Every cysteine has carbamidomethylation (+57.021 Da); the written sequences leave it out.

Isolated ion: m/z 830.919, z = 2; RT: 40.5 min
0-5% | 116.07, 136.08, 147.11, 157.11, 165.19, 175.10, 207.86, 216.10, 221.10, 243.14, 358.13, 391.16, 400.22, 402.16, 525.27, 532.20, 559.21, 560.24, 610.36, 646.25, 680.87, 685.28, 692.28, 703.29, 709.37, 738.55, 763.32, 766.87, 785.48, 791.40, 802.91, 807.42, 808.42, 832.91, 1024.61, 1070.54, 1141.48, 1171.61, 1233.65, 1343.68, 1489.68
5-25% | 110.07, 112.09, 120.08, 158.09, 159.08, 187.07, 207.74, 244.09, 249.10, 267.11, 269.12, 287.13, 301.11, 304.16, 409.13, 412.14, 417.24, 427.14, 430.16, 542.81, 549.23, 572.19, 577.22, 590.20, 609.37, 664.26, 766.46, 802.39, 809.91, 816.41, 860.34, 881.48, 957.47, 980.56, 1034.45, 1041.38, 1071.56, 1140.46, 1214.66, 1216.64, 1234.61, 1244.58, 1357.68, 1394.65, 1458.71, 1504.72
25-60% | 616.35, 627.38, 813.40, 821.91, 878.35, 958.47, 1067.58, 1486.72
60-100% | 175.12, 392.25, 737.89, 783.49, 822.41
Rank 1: GEGGEFSVDRPIIER
Posterior probability: 0.99
Formula: C71H113N21O25
Theoretical neutral mass: 1659.8216 Da
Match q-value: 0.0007
Protein's organism: Mus musculus
Precursor neutral mass: 1659.823 Da
Order not fixed by the main ion series: G1-E2, P11-I12
Matched peaks: 175.12 (y1), 737.89 (y13^2), 783.49 (y6), 822.41 (prec-NH3^2), 1486.72 (b14), 627.38 (y5), 616.35 (y10^2), 821.91 (prec-H2O^2), 878.35 (b9), 1067.58 (y9-NH3), 1034.45 (b10), 881.48 (y7-NH3), 1214.66 (y10-NH3), 244.09 (b3), 980.56 (y8-NH3), 187.07 (b2), 766.46 (y6-NH3), 412.14 (b5-H2O), 304.16 (y2), 577.22 (b6), 1244.58 (b12), 860.34 (b9-H2O), 1357.68 (b13), 430.16 (b5), 664.26 (b7), 158.09 (y1-NH3), 417.24 (y3), 542.81 (y9^2), 301.11 (b4), 159.08 (a2), 287.13 (y2-NH3), 609.37 (y5-H2O), 120.08 (Imm-F), 549.23 (a6), 112.09 (Imm-R-NH3), 559.21 (b6-H2O), 680.87 (y11^2), 646.25 (b7-H2O), 400.22 (y3-NH3), 402.16 (a5), 157.11 (y1-H2O), 763.32 (b8), 709.37 (y12^2), 243.14 (internal IE), 610.36 (y5-NH3), 391.16 (internal GGEF), 216.10 (a3)

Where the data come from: In terms of species, the sample is from Mus musculus. Experimental condition: material: primary myoblasts; genotype: floxed control (Tnf flox); time: 2 days differentiation; extract: nuclear protein fraction. The proteins underwent trypsin digestion. Spectra were acquired by HCD fragmentation; the instrument was Orbitrap Exploris 480.